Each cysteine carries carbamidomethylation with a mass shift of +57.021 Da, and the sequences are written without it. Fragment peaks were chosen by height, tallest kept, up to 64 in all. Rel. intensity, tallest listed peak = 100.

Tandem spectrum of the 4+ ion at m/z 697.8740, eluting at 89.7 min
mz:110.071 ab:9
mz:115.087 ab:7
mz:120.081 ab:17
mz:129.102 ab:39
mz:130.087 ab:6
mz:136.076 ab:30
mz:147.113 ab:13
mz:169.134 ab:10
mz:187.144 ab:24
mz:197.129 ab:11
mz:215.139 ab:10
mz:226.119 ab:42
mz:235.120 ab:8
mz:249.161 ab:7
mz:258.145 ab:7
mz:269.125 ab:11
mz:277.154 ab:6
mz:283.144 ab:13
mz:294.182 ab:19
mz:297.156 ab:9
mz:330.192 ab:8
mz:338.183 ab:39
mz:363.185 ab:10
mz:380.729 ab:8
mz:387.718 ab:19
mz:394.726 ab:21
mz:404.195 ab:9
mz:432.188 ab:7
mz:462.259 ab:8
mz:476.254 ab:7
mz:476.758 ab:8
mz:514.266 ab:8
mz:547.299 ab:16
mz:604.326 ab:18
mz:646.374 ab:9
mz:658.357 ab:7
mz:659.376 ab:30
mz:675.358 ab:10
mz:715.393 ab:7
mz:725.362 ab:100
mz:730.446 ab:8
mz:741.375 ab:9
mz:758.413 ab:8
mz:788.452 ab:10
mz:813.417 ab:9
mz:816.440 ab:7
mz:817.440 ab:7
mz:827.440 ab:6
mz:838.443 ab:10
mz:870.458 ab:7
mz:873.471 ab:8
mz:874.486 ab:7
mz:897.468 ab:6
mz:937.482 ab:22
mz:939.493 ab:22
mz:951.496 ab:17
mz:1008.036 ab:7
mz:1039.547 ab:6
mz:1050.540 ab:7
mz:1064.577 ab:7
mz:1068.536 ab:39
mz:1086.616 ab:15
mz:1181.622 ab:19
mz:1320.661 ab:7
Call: VPQAIHQLYLDSNKIETIPNGYFK
How sure: firm
Modified residues: none | Elemental formula: C129H198N32O37 | Theoretical neutral mass: 2787.4596 Da | Mass error: +2.6 ppm | Intensity explained: 59% | Bonds covered: 12 of 23 | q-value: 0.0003 | Organism: Mus musculus | Neutral mass: 2787.467 Da | Residues the ladder does not order: V1-P2, Q3-H6, L8-L10, D11-K14, P19-N20, G21-Y22
Peak assignments:
110.071	imm(H)
120.081	imm(F)
129.102	y1-H2O
130.087	y1-NH3
136.076	imm(Y)
147.113	y1
169.134	a2
187.144	int TI-CO
197.129	b2
215.139	int TI
226.119	int PQ
269.125	int PNG
277.154	y2-NH3
294.182	y2
297.156	int PQA
363.185	y6 2+
387.718	b7 2+
432.188	int PNGY
514.266	y4
547.299	int PQAIH
646.374	b6
675.358	int PQAIHQ
725.362	y6
813.417	y14 2+
838.443	y7
939.493	y8
1008.036	y17 2+
1068.536	y9
1181.622	y10

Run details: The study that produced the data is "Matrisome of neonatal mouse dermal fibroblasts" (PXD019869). Sample from Mus musculus. The sample: material: extracellular matrix deposited by neonatal dermal fibroblasts; genotype: wild type; extract: decellularized matrix, urea solubilized, deglycosylated, Lys-C/trypsin digest. Protein cleavage by trypsin. MS/MS acquired on LTQ Orbitrap Velos.